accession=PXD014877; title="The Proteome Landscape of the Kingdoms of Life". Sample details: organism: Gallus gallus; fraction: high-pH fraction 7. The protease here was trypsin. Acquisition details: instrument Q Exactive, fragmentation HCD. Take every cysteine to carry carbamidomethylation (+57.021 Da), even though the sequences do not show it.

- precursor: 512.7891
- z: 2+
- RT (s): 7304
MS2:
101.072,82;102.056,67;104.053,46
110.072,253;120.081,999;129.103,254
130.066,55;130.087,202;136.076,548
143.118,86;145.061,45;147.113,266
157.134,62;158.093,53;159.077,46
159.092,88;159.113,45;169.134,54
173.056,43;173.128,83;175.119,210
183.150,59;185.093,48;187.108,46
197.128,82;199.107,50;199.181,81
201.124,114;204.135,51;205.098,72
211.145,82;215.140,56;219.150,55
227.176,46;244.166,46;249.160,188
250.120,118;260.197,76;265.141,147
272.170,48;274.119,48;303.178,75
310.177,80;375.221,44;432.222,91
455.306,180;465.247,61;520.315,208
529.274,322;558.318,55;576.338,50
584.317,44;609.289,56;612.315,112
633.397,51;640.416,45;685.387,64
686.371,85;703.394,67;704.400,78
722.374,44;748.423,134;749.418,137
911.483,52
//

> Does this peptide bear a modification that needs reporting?
Negative.

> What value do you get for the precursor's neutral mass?
The value is 1023.564 Da, the product of (m/z − 1.00728) and 2.

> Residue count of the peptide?
Peptide length = 8 residues.

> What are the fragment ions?
y1-H2O = 129.103 | y1-NH3 = 130.087 | imm(Y) = 136.076 | y1 = 147.113 | a2 = 249.160 | y2 = 310.177 | y4 = 520.315 | b5-H2O = 584.317 | y5 = 633.397 | y6 = 748.423 | y7 = 911.483

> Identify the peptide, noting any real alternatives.
- LYDIPLYK (98%)

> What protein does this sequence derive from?
Sulfotransferase (SULT1E1, F1NMA2, Gallus gallus), residues 14 to 21.

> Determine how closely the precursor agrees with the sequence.
Computed m/z 512.7893, giving -0.4 ppm error.